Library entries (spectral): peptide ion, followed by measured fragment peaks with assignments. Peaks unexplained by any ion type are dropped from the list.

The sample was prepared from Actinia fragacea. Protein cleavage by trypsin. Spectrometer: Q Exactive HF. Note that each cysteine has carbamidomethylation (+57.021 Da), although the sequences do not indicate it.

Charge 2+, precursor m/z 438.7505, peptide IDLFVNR
112.087 4 immonium R-NH3
120.081 31 immonium F
158.092 4 y1-NH3
175.118 28 y1
201.123 30 a2
214.118 3 int(VN)
229.118 39 b2
233.164 10 int(LF-CO)
261.159 7 int(LF)
272.135 12 y2-NH3
289.161 8 y2
342.201 4 b3
371.203 4 y3-NH3
376.185 5 int(DLF)
388.229 35 y3
518.272 5 y4-NH3
535.297 62 y4
631.353 3 y5-NH3
648.380 100 y5
745.397 4 y6-H2O
763.407 76 y6
Chance of being right: 99%

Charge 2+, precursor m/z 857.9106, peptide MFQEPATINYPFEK
101.071 51 immonium Q
102.055 6 immonium E
104.053 12 immonium M
120.081 24 immonium F
129.102 10 y1-H2O
136.075 7 immonium Y
141.102 6 int(PA-CO)
147.112 8 y1
169.097 7 int(PA)
230.113 13 int(QE-CO)
240.097 11 int(QE-H2O)
251.120 60 a2
258.108 43 int(QE)
258.144 7 y2-H2O
270.144 9 int(PAT)
276.133 24 int(FQ)
276.154 8 y2
279.115 24 b2
374.171 7 int(PFE)
405.175 12 int(FQE)
407.173 39 b3
423.222 5 y3
497.269 6 int(PATIN)
520.275 64 y4
536.216 14 b4
590.303 11 y10++
660.334 17 int(PATINY)
683.332 17 y5
797.380 26 y6
910.463 13 y7
1011.513 15 y8
1082.548 9 y9
1161.583 6 y10-H2O
1162.577 6 y10-NH3
1179.600 100 y10
1290.631 6 y11-H2O
1308.652 16 y11
1419.668 6 y12-NH3
Chance of being right: 99%

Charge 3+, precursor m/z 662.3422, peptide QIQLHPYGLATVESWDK
101.071 26 a1
110.071 53 immonium H
129.102 53 y1-H2O
136.075 43 immonium Y
147.112 35 y1
157.133 28 int(LA-CO)
159.091 48 immonium W
173.128 33 int(TV-CO)
185.128 24 int(LA)
201.123 34 int(TV)
214.154 54 a2
229.118 30 int(VE)
242.149 27 b2
262.139 44 y2
448.217 35 y3
460.241 43 b8-H2O++
465.281 37 b4-H2O
517.277 24 b9-NH3++
535.249 71 y4
602.337 55 b5-H2O
603.322 58 b5-NH3
656.337 28 parent-H2O+++
656.671 38 parent-NH3+++
664.291 100 y5
763.359 60 y6
863.433 28 b7-NH3
864.406 90 y7
920.458 86 b8-NH3
935.443 65 y8
1033.545 50 b9-NH3
1105.553 55 y10
1268.613 24 y11
1365.668 39 y12
Chance of being right: 99%

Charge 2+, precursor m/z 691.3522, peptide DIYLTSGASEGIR
136.075 88 immonium Y
175.118 34 y1
201.123 55 a2
229.118 61 b2
288.202 11 y2
345.223 10 y3
392.180 36 b3
561.295 13 y5
689.353 24 y7
776.386 56 y8
877.433 100 y9
990.517 43 y10
1153.583 19 y11
Chance of being right: 99%

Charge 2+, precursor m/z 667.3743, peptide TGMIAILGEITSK
102.055 3 immonium E
104.053 78 immonium M
129.102 5 y1-H2O
147.112 9 y1
157.133 4 int(IA-CO)
159.076 17 b2
185.128 7 int(IA)
187.144 4 int(IT-CO)
215.139 4 int(IT)
217.136 11 int(MI-CO)
234.144 11 y2
245.131 6 int(MI)
262.121 4 a3
290.116 79 b3
298.211 6 int(IAI)
300.154 11 int(LGE)
302.152 5 int(GMI)
316.167 4 int(MIA)
335.191 30 y3
373.189 6 int(GMIA)
375.205 14 a4
401.201 4 int(GEIT)
403.199 11 b4
413.237 9 int(ILGE)
446.242 8 a5
448.275 18 y4
456.226 11 b5-H2O
474.236 29 b5
559.326 4 a6
569.310 6 b6-H2O
577.318 7 y5
587.319 10 b6
634.338 70 y6
729.414 4 y7-H2O
747.421 73 y7
860.505 52 y8
913.531 3 y9-H2O
931.542 100 y9
1044.626 31 y10
1175.662 4 y11
Chance of being right: 99%